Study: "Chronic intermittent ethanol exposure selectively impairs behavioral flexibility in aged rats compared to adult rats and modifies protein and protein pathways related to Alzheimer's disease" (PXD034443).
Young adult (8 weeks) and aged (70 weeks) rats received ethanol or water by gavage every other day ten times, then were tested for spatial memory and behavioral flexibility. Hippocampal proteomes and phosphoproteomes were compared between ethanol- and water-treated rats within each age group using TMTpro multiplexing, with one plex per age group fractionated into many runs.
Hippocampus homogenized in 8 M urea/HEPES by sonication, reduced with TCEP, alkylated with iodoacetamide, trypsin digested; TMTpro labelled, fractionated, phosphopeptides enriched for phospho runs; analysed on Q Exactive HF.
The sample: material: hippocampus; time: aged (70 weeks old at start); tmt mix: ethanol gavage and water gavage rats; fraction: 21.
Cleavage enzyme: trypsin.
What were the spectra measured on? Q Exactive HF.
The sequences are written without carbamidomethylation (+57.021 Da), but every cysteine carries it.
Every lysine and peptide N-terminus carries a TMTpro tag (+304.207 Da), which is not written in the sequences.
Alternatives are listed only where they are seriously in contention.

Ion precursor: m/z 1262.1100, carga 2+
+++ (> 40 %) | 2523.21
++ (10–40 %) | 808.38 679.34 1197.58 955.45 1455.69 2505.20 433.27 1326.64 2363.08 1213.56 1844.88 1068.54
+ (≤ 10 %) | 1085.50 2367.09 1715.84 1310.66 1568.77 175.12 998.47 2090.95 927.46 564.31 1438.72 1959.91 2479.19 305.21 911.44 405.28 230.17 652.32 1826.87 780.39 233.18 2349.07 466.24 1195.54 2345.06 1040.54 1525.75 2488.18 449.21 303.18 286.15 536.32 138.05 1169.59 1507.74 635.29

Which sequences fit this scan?
QMDEFIEIQSSTGTWYQR
Confidence: confident, 99%

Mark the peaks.
y_1 175.12 | y_2-17 286.15 | y_2 303.18 | whole tag 305.21 | a_1 405.28 | b_1 433.27 | y_3-17 449.21 | y_3 466.24 | a_2 536.32 | b_2 564.31 | y_4-17 635.29 | y_4 652.32 | b_3 679.34 | a_4 780.39 | b_4 808.38 | y_7 911.44 | a_5 927.46 | b_5 955.45 | y_8 998.47 | a_6 1040.54 | b_6 1068.54 | y_9 1085.50 | a_7 1169.59 | y_10-18 1195.54 | b_7 1197.58 | y_10 1213.56 | b_8 1310.66 | y_11 1326.64 | b_9 1438.72 | y_12 1455.69 | b_10-18 1507.74 | b_10 1525.75 | y_13 1568.77 | y_14 1715.84 | y_15-18 1826.87 | y_15 1844.88 | y_16 1959.91 | y_17 2090.95 | precursor 2523.21